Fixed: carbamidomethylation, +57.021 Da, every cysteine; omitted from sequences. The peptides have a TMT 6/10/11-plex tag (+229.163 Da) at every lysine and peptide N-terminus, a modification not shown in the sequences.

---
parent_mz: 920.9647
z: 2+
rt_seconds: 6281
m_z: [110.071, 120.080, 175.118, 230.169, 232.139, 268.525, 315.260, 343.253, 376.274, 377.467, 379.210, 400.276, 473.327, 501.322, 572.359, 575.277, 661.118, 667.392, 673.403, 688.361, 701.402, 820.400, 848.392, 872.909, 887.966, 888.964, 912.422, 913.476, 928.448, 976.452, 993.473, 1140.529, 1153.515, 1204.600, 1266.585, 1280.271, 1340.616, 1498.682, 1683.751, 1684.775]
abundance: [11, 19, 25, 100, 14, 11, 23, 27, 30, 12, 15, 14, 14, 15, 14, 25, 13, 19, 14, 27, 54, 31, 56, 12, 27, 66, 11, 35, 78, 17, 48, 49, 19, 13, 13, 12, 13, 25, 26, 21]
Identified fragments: 175.118 -> y1, 230.169 -> cleaved tag, 232.139 -> y2, 315.260 -> a1, 343.253 -> b1, 400.276 -> b2, 473.327 -> a3, 501.322 -> b3, 572.359 -> b4, 673.403 -> a5, 701.402 -> b5, 913.476 -> b7, 928.448 -> y8, 1140.529 -> y10, 1204.600 -> b10, 1340.616 -> y12, 1498.682 -> y14
Potential peptides:
  IGTAEPDYGALYEGR (confidence 0.99)
Error: -3.1 ppm | Bonds covered: 9 of 14 | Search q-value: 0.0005 | Taxon: Felis catus | Observed mass: 1839.915 Da | Residues the ladder does not order: P6-D7, Y8-A10, L11-E13

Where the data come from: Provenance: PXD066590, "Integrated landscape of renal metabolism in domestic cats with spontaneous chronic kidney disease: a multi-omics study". Sample origin: Felis catus. Recorded for this sample: material: kidney cortex. Digestion was done with trypsin. The spectra were recorded on Orbitrap Fusion Lumos.